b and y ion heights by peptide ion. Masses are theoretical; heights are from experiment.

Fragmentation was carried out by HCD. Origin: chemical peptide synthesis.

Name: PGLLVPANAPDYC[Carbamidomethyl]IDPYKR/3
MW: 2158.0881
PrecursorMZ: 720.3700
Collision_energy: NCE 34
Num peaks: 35
155.081 352 b2
175.119 155 y1
268.166 837 b3
282.169 53 y4++
303.214 28 y2
339.682 5 y5++
381.250 511 b4
396.224 5 y6++
466.277 31 y3
476.239 13 y7++
480.318 189 b5
557.771 32 y8++
563.330 999 y4
615.285 16 y9++
648.408 26 b7
663.811 169 y10++
678.357 101 y5
699.330 42 y11++
756.351 26 y12++
762.451 19 b8
791.441 65 y6
791.870 15 y13++
833.488 14 b9
840.396 131 y14++
889.930 15 y15++
951.472 102 y7
1045.568 14 b11
1114.535 128 y8
1208.631 5 b12
1229.562 47 y9
1326.615 339 y10
1397.652 44 y11
1511.695 26 y12
1582.732 19 y13
1679.785 18 y14

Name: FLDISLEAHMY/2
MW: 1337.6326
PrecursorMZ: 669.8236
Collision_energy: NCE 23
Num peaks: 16
182.081 253 y1
261.160 461 b2
313.122 80 y2
376.187 639 b3
450.181 59 y3
489.271 238 b4
521.218 118 y4
576.303 112 b5
650.260 203 y5
763.344 260 y6
850.376 711 y7
963.460 182 y8
1026.526 91 b9
1078.487 999 y9
1157.566 67 b10
1191.571 115 y10

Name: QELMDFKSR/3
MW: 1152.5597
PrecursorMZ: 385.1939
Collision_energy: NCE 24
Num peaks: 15
175.119 42 y1
195.627 31 y3++
258.108 29 b2
262.151 268 y2
269.161 999 y4++
326.674 293 y5++
371.193 17 b3
390.246 218 y3
392.195 579 y6++
448.737 374 y7++
513.258 42 y8++
537.314 147 y4
617.260 8 b5
652.341 254 y5
783.382 76 y6

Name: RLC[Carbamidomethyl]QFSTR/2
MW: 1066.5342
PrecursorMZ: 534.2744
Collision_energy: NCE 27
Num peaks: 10
175.119 999 y1
270.192 116 b2
430.223 159 b3
510.267 208 y4
558.282 310 b4
705.350 272 b5
792.382 523 b6
798.356 178 y6
893.430 632 b7
911.440 642 y7

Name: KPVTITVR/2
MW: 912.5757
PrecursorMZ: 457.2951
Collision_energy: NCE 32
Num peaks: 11
175.119 151 y1
226.155 67 b2
274.187 7 y2
325.223 47 b3
375.235 68 y3
393.248 243 y7++
426.271 8 b4
488.319 96 y4
589.367 567 y5
688.435 387 y6
785.488 999 y7

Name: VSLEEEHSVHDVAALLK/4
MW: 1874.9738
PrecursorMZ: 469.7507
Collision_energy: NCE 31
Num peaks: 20
147.113 371 y1
187.108 237 b2
260.197 287 y2
373.281 61 y3
433.758 145 y8++
444.318 70 y4
515.355 146 y5
526.270 131 y14+++
526.809 71 y10++
563.965 491 y15+++
592.976 491 y16+++
595.338 193 y11++
614.424 84 y6
631.786 116 b11++
716.839 64 b13++
724.381 383 y13++
729.451 220 y7
788.902 999 y14++
866.509 116 y8
1052.610 77 y10

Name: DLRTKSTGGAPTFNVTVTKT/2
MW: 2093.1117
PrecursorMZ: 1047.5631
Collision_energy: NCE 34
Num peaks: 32
229.118 71 b2
248.160 878 y2
349.208 807 y3
385.219 311 b3
448.277 317 y4
486.267 118 b4
494.265 81 b10++
542.791 99 b11++
549.324 449 y5
593.315 208 b12++
614.362 237 b5
648.393 94 y6
666.849 341 b13++
697.370 28 y14++
723.870 999 b14++
762.436 82 y7
773.405 539 b15++
802.442 232 b7
823.928 346 b16++
859.463 142 b8
873.463 221 b17++
909.504 40 y8
916.485 188 b9
923.987 78 b18++
987.522 908 b10
988.034 204 b19++
990.050 242 y19++
1084.575 50 b11
1107.604 99 y10
1185.622 97 b12
1332.691 119 b13
1446.734 82 b14

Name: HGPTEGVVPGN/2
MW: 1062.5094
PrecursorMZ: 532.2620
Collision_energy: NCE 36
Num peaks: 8
133.061 196 y1
190.082 47 y2
195.088 56 b2
287.135 999 y3
522.231 71 b5
579.252 137 b6
678.321 471 b7
777.389 323 b8

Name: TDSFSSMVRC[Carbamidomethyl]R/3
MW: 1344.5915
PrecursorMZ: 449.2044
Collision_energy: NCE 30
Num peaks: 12
175.119 123 y1
217.082 182 b2
246.129 29 y3++
304.114 44 b3
335.150 23 y2
404.699 64 y6++
448.215 467 y7++
491.251 8 y3
521.750 253 y8++
565.266 999 y9++
590.319 9 y4
622.779 274 y10++

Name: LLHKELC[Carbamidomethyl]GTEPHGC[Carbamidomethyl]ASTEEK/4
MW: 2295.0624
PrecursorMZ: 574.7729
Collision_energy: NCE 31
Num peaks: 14
147.113 186 y1
227.175 173 b2
276.155 217 y2
476.258 104 b8++
509.717 101 y9++
558.243 712 y10++
591.303 203 b10++
664.315 119 y6
673.288 116 y12++
690.639 999 y18+++
701.799 253 y13++
728.333 272 y19+++
881.367 271 y8
902.877 98 y16++

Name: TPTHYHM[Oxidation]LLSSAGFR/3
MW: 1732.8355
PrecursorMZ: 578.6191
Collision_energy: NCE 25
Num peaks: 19
199.108 63 b2
369.172 116 b6++
379.209 102 y3
437.214 29 b4
442.690 528 b7++
450.246 98 y4
499.232 839 b8++
537.278 276 y5
555.774 533 b9++
567.790 65 y10++
599.290 135 b10++
624.310 999 y6
642.806 28 b11++
649.322 62 y11++
737.394 411 y7
768.375 270 y13++
816.901 78 y14++
850.478 202 y8
884.372 24 b7